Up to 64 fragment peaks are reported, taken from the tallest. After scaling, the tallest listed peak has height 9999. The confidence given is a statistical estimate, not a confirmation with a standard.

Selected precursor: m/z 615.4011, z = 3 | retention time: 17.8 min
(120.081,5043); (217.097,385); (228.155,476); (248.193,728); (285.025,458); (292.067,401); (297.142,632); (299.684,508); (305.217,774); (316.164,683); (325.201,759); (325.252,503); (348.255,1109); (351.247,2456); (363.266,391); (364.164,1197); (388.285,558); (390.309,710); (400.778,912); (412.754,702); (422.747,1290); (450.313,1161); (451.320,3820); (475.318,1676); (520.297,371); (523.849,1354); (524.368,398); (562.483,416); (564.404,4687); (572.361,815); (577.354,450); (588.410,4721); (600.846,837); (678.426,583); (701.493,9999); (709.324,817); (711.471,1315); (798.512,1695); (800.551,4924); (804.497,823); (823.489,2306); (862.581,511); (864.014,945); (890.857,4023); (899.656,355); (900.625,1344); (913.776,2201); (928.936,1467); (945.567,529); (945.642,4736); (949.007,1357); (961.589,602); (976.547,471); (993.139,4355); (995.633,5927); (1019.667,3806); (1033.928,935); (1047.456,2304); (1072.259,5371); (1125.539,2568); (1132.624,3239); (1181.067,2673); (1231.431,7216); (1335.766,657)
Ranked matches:
1. (+304.21)-LGILVVFSFIK(+304.21), probability 0.99
Mods: a TMTpro tag on the N-terminus and a TMTpro tag on K11; Mass error: -0.9 ppm; Explained intensity: 34%; Cleavages seen: 9 of 10; Source protein: Protein TEX261 (TEX261, Q6UWH6); Residues: 175-185; Precursor neutral mass: 1843.181 Da
Identified fragments: y1 +K(+304.21) (451.320), y2 +I (564.404), y3 +F (711.471), y4 +S (798.512), y5 +F (945.567), y7²⁺ +VV (572.361), b2 +(+304.21)-LG (475.318), b3 +I (588.410), b4 +L (701.493), b5 +V (800.551), a1 (390.309), F immonium (120.081), whole tag (305.217)

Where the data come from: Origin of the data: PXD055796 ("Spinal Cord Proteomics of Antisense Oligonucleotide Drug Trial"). Sample origin: Homo sapiens. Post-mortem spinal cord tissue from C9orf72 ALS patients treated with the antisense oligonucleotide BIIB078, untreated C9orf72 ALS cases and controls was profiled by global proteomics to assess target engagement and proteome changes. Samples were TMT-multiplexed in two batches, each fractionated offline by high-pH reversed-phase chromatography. Recorded for this sample: run type: fraction series; material: spinal cord tissue; extract: high-pH reversed-phase peptide fraction; fraction: 86. Digestion: trypsin. Instrument: Orbitrap Astral (fragmentation by HCD).